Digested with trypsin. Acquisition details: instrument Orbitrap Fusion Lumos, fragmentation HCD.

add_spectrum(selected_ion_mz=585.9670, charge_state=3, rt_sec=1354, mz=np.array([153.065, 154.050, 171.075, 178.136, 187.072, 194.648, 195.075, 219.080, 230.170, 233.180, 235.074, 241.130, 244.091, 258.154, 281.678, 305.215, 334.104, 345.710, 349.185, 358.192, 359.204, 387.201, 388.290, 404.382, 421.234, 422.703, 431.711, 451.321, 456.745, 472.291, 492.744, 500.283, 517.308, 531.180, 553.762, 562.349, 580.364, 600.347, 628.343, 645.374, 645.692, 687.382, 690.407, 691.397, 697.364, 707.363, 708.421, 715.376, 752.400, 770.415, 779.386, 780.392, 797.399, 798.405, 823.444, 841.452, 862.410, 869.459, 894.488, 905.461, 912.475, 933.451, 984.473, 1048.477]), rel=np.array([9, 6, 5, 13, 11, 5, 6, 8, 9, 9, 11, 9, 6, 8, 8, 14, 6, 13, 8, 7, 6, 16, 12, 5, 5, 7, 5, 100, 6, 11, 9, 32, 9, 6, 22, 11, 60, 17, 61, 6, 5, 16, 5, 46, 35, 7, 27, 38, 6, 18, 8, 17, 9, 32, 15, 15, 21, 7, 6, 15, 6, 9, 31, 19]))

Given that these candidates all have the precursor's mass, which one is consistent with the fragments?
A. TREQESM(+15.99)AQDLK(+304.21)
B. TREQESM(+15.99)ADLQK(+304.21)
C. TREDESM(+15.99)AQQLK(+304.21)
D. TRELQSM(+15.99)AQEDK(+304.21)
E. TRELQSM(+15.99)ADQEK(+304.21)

Candidate E. Count of matched b and y ions: 3 for A, 3 for B, 3 for C, 12 for D and 15 for E.

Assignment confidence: 99%
What each peak is: y1 at 451.321, y2 at 580.364, y3 at 708.421, y4 at 823.444, y5 at 894.488, b2 at 258.154, b3 at 387.201, b4 at 500.283, b5 at 628.343, b6 at 715.376, b6(2+) at 358.192, b7 at 862.410, b7(2+) at 431.711, b8 at 933.451, b9 at 1048.477, y2-H2O at 562.349, y2-H2O(2+) at 281.678, y3-H2O at 690.407, y3-NH3 at 691.397, y3-H2O(2+) at 345.710, b2-NH3 at 241.130, b6-H2O at 697.364, b6-H2O(2+) at 349.185, b7-H2O(2+) at 422.703, b9-CH4SO at 984.473, a3 at 359.204, a4 at 472.291, a5 at 600.347, a6 at 687.382, internal-AD at 187.072, internal-M(+15.99)A at 219.080, internal-SM(+15.99) at 235.074, internal-DQ at 244.091, whole tag at 305.215